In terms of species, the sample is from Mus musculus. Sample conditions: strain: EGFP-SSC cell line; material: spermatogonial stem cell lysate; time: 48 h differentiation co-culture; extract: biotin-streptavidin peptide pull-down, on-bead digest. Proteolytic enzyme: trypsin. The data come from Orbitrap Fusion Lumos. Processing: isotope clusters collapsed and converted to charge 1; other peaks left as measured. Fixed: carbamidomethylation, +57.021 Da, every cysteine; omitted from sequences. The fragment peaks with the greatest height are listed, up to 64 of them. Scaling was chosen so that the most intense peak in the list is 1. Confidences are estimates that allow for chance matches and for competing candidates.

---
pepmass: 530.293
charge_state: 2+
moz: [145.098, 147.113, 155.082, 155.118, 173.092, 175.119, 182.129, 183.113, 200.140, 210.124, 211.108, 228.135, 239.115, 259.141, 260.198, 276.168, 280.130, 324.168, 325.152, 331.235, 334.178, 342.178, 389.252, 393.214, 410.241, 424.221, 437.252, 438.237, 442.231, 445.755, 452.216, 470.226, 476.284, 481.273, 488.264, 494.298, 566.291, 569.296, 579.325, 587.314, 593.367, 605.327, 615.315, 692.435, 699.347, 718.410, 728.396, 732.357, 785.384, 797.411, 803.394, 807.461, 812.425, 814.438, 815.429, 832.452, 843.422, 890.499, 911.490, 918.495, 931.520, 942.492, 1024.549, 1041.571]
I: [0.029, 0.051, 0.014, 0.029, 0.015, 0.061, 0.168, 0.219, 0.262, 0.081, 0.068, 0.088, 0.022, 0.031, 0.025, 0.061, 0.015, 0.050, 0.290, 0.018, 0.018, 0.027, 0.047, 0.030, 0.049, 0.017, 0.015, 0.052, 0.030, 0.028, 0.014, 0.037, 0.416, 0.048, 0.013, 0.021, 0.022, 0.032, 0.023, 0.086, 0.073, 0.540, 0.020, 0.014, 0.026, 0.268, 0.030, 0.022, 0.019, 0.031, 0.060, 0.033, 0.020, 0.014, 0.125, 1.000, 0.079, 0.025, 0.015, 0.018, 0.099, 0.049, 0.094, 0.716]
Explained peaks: 175.12 y1 +R, 276.17 y2 +T, 389.25 y3 +L, 476.28 y4 +S, 605.33 y5 +E, 718.41 y6 +L, 832.45 y7 +N, 931.52 y8 +V, 228.14 b2 +QV, 342.18 b3 +N, 259.14 y2-NH3, 587.31 y5-H2O, 814.44 y7-H2O, 815.43 y7-NH3, 210.12 b2-H2O, 211.11 b2-NH3, 324.17 b3-H2O, 325.15 b3-NH3, 437.25 b4-H2O, 438.24 b4-NH3, 566.29 b5-H2O, 200.14 a2
Proposed sequence: QVNLESLTR
Est. probability: 99%
Formula: C44H78N14O16
Calculated mass: 1058.5720 Da
Matched intensity: 62%
Backbone bonds with an ion: 8 of 8
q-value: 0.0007
Precursor neutral mass: 1058.571 Da